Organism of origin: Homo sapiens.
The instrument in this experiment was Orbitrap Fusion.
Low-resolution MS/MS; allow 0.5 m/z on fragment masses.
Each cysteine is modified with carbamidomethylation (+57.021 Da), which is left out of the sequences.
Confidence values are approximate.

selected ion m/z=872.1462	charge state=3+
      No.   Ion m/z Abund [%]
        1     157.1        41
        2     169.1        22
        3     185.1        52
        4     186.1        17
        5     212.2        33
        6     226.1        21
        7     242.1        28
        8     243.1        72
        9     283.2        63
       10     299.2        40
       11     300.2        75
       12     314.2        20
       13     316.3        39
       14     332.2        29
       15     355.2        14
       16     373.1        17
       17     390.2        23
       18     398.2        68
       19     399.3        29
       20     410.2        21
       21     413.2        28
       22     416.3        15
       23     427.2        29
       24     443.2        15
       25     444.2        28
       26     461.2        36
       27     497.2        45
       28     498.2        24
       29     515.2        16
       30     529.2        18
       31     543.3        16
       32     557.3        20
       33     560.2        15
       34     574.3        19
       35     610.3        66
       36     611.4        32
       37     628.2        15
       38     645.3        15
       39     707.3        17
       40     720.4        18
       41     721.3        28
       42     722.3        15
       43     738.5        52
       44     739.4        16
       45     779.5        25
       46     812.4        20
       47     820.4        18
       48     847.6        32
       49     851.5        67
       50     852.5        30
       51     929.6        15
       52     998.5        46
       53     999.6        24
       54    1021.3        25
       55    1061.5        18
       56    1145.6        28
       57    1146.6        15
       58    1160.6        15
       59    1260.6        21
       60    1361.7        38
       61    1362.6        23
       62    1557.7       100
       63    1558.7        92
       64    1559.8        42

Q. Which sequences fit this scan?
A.
- LANQFAIYK[Label:13C(6)15N(2)]PVTDFFLQLVDAGK[Label:13C(6)15N(2)] [99%]

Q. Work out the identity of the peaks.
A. 157.1 -> a2; 185.1 -> b2; 212.2 -> y2; 283.2 -> y3; 299.2 -> b3; 398.2 -> y4; 410.2 -> b4-NH3; 427.2 -> b4; 461.2 -> b8++; 497.2 -> y5; 529.2 -> b9++; 557.3 -> b5-NH3; 574.3 -> b5; 610.3 -> y6; 611.4 -> y6 iso1; 628.2 -> b6-NH3; 645.3 -> b6; 720.4 -> y7-H2O; 721.3 -> y7-NH3; 722.3 -> y7-NH3 iso1; 738.5 -> y7; 739.4 -> y7 iso1; 779.5 -> y14++; 847.6 -> y15++; 851.5 -> y8; 852.5 -> y8 iso1; 998.5 -> y9; 999.6 -> y9 iso1; 1021.3 -> y18++; 1145.6 -> y10; 1146.6 -> y10 iso1; 1260.6 -> y11; 1361.7 -> y12; 1362.6 -> y12 iso1; 1557.7 -> y14; 1558.7 -> y14 iso1

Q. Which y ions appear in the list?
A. y2, y3, y4, y5, y6, y7, y8, y9, y10, y11, y12, y14, y15 and y18.

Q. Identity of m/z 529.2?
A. m/z: 529.2 | Ion: b9++ | Description: the first 9 residues (LANQFAIYK), charge 2+

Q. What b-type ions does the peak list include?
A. b2, b3, b4, b5, b6, b8 and b9.

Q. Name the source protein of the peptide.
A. Leucine-rich PPR motif-containing protein, mitochondrial (LRPPRC, P42704), residues 1244 to 1266.